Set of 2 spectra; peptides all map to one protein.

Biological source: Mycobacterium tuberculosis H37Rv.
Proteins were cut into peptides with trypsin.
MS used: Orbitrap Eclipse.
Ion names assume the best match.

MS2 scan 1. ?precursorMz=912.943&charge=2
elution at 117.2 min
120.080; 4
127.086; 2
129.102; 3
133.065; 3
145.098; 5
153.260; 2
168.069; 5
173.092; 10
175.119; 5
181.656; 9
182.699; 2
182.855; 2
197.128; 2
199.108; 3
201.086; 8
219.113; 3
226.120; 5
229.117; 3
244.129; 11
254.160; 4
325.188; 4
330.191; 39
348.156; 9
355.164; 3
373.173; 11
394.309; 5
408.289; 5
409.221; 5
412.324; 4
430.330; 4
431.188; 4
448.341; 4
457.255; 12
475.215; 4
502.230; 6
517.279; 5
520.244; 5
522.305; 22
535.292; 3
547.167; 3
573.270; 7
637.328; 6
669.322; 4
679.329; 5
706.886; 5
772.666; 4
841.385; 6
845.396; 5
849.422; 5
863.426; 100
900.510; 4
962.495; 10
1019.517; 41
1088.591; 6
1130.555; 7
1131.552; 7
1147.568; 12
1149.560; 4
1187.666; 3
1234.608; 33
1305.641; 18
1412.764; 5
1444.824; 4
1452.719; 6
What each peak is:
mz,ion
120.08,imm(F)
145.10,a2
173.09,b2
175.12,y1
197.13,int. VP
201.09,int. AE
219.11,int. FA
226.12,b3-H2O
229.12,int. DL
244.13,b3
348.16,int. AEF
355.16,b4-H2O
373.17,b4
409.22,y3
502.23,b5-H2O
520.24,b5
522.31,y4
573.27,b6-H2O
637.33,y5
863.43,y7
962.50,y8
1019.52,y9
1130.56,y10-NH3
1131.55,y10-NH3 13C
1147.57,y10
1234.61,y11
1305.64,y12
1452.72,y13
Possible identities:
1. TAAEFASQGVPEDLAYR (0.99)

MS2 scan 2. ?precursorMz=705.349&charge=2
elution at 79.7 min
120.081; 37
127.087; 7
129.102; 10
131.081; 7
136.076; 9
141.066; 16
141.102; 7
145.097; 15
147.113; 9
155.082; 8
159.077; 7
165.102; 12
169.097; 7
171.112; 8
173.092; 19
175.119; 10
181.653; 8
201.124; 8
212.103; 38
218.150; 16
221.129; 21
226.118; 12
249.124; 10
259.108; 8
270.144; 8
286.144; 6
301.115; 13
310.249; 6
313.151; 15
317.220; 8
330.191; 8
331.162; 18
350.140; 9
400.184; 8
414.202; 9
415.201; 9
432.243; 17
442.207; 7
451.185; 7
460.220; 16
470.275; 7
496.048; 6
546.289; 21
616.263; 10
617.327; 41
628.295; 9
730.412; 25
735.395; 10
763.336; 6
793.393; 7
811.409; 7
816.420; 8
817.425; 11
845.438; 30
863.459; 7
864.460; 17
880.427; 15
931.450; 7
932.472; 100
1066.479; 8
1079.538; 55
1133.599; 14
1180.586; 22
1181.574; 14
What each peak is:
mz,ion
120.08,imm(F)
129.10,y1-H2O
131.08,a2
141.07,b2-H2O
145.10,int. TA-CO
147.11,y1
155.08,int. TA-H2O
159.08,b2
171.11,int. VA
173.09,int. TA
201.12,y2-NH3
212.10,b3-H2O
218.15,y2
221.13,int. TF-CO
249.12,int. TF
301.12,int. AND
313.15,b4-H2O
317.22,y3
331.16,b4
400.18,int. ANDV
414.20,int. DIAN
432.24,y4
451.19,int. TFSD
460.22,b5-H2O
546.29,y5
617.33,y6
730.41,y7
845.44,y8
932.47,y9
1079.54,y10
1180.59,y11
Possible identities:
1. GTATFSDIANDVAK (0.99)

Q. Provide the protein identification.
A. NAD-specific glutamate dehydrogenase (gdh, O53203).